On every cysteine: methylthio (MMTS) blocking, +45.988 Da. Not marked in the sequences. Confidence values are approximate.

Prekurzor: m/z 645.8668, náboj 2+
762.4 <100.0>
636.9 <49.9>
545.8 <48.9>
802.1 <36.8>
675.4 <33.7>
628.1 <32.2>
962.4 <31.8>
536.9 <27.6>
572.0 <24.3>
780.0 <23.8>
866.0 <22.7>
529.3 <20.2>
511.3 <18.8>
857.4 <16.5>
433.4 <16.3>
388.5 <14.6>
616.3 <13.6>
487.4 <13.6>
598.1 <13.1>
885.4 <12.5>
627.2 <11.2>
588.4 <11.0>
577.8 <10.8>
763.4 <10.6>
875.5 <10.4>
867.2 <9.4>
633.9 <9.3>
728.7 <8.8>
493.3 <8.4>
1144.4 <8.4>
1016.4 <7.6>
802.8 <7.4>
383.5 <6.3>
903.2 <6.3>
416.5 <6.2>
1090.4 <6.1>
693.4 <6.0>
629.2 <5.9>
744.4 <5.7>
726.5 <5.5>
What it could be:
* SLQSLSSTVLQK (0.99)
Modifications: none; Molecular formula: C55H99N15O20; Error: -0.0 ppm; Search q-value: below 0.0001; Neutral mass: 1289.719 Da; Residues the ladder does not order: S1-L2, V9-L10, Q11-K12
Peak labels: 487.4 y4, 511.3 b5-H2O, 529.3 b5, 536.9 y10-H2O++, 545.8 y10++, 588.4 y5, 616.3 b6, 636.9 p-H2O++, 675.4 y6, 744.4 y7-H2O, 762.4 y7, 763.4 y7 isotope, 857.4 y8-H2O, 875.5 y8, 885.4 b9-H2O, 962.4 y9, 1016.4 b10

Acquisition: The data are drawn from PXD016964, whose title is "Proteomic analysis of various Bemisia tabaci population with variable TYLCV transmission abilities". organism=Bemisia tabaci. Recorded for this sample: material: whole adult insects; medium: cotton seedlings. Proteolysis: trypsin. The mass spectrometer used for acquisition was LTQ Orbitrap Velos. Fragment m/z values are accurate only to about 0.5.